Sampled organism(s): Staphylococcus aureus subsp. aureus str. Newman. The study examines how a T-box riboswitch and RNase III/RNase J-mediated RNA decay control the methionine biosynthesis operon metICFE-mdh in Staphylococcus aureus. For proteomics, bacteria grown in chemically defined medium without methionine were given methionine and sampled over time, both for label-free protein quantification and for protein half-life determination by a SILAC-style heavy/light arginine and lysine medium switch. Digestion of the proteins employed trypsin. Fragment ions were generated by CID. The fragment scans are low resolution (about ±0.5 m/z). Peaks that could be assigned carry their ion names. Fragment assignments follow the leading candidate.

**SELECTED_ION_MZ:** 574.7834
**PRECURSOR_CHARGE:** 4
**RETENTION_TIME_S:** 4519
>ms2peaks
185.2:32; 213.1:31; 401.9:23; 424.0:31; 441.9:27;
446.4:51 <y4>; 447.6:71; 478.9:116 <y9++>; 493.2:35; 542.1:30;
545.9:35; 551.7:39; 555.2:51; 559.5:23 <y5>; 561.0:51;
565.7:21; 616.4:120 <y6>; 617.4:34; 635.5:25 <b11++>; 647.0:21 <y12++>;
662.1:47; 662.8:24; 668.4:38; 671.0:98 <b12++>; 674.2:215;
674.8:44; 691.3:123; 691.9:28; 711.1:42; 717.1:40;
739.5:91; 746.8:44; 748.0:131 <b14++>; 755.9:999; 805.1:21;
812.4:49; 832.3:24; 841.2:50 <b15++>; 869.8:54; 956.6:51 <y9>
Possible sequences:
1. FENKDANGQQHAPGWGLDALK	99%
Modified residues: none | Protein match: Uncharacterized protein (NWMN_0347, A0A0H3K6W6) | Observed mass: 2295.104 Da | Order taken from the database: F1-Q9, Q10-H11, P13-G14, D18-K21